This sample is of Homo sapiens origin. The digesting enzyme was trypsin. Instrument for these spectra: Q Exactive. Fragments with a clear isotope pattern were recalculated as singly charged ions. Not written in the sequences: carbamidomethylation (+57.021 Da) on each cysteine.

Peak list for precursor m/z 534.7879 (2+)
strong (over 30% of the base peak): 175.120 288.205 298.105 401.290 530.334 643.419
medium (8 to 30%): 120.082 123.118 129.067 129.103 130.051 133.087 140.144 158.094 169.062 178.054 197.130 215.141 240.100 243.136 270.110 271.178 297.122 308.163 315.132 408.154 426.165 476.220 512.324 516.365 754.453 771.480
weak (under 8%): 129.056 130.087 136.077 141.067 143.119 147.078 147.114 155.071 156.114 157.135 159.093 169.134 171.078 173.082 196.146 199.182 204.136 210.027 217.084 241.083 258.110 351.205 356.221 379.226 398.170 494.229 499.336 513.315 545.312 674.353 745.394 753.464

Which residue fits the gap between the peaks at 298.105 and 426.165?
The gap is 128.060, which matches glutamine (Q), residue mass 128.059.

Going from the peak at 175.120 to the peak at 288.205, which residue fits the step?
With a residue mass of 113.084, leucine or isoleucine (L/I) matches the gap of 113.085.

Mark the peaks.
y1+ (175.120), y2+ (288.205), y3+ (401.290), y4+ (530.334), y5+ (643.419), y6+ (771.480), b2+ (169.062), b3+ (298.105), b4+ (426.165), y1-NH3+ (158.094), y2-NH3+ (271.178), y4-H2O+ (512.324), y6-H2O+ (753.464), y6-NH3+ (754.453), b4-H2O+ (408.154), a2+ (141.067), a3+ (270.110), a4+ (398.170), internal-IE-CO (215.141), internal-EQ-H2O (240.100), internal-IE (243.136), internal-EQ (258.110), internal-GEQ-H2O (297.122), internal-GEQ (315.132), internal-IEI (356.221)

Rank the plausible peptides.
[Gln->pyro-Glu]-QGEQIEIIR
ID confidence: very strong, 99%

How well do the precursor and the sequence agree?
The error is +0.1 ppm relative to the theoretical m/z of 534.7878.

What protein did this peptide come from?
FYN-binding protein 1 (FYB1, O15117), residues 533 to 541.